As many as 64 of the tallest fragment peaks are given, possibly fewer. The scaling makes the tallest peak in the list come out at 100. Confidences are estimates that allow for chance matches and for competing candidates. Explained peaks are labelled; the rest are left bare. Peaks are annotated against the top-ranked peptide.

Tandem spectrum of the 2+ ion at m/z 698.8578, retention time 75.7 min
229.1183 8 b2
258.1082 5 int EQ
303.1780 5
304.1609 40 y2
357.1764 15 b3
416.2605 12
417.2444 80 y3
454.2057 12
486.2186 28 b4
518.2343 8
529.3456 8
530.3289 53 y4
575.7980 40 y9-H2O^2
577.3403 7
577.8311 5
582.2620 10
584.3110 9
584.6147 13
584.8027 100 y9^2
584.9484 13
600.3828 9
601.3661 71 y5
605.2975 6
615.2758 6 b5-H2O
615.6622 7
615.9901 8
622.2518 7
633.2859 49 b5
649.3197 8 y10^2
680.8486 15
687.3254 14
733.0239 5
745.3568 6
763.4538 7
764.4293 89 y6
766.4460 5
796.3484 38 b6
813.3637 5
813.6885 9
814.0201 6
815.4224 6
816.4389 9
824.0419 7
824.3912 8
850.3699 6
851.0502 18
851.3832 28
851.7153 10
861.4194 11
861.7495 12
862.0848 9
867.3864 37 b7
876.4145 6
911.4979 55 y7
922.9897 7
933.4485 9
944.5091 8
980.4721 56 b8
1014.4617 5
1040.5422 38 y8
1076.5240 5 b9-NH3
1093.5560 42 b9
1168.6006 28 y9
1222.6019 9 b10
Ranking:
1. VEQEFYALIQ(+0.98)R (0.98)
PTMs: deamidation on Q10 | Molecular formula: C64H97N15O20 | Calculated mass: 1395.7034 Da | Error: -1.7 ppm | Matched intensity: 71% | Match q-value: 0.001 | Observed mass: 1395.701 Da | Order not fixed by the main ion series: none

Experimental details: Cleaved with trypsin. The mass spectrometer used was LTQ Orbitrap Velos, with CID as the fragmentation method.